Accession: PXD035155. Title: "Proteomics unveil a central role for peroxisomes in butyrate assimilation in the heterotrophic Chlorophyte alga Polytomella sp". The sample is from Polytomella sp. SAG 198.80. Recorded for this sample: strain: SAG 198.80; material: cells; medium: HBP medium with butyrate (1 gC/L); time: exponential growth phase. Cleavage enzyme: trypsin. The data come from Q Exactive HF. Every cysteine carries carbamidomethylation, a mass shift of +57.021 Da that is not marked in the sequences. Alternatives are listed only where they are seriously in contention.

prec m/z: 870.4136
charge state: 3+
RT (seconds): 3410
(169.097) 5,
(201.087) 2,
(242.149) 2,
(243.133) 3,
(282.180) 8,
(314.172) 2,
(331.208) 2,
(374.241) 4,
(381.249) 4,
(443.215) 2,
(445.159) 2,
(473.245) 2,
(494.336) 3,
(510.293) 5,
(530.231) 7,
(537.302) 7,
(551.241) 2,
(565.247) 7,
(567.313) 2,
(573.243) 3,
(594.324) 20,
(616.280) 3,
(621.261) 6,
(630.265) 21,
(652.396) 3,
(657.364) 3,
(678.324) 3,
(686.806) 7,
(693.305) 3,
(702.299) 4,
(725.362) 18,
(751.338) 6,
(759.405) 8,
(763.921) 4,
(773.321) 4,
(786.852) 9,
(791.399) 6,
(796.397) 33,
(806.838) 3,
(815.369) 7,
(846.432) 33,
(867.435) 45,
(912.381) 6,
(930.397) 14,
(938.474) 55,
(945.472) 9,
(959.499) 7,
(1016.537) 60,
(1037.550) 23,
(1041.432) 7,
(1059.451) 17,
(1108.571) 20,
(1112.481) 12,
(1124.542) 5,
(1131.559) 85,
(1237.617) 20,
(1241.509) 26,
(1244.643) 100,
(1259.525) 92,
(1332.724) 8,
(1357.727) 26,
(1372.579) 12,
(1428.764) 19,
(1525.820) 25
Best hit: EDAKEEIDEAEIEAVAAAMGYGAVK (99%)
Modifications: none | Calculated monoisotopic mass: 2608.2214 Da | Precursor mass error: -0.9 ppm | Bonds covered: 16 of 24 | Protein match: arginine--tRNA ligase (PPAR00522_LOCUS6574, A0A6U0UU46) | Residues: 423-447 | Residues whose order the peaks leave open: E1-E5, A10-E11, G22-K25
Ion assignments: 1259.525 b(11) | 938.474 y(10) | 867.435 y(9) | 796.397 y(8) | 1241.509 b(11)-H2O | 1037.550 y(11) | 630.265 b(11)^2 | 1237.617 y(13) | 1108.571 y(12) | 594.324 y(6) | 725.362 y(7) | 1059.451 b(9) | 930.397 b(8) | 1112.481 b(10)-H2O | 786.852 b(14)^2 | 945.472 y(19)-H2O^2 | 1332.724 y(14)-H2O | 537.302 y(5) | 815.369 b(7) | 530.231 b(9)^2 | 1041.432 b(9)-H2O | 686.806 b(12)^2 | 621.261 b(11)-H2O^2 | 751.338 b(13)^2 | 912.381 b(8)-H2O | 374.241 y(4) | 702.299 b(6) | 573.243 b(5) | 243.133 internal EI | 443.215 internal EAEI | 201.087 internal EA | 314.172 internal AEI | 242.149 internal AVA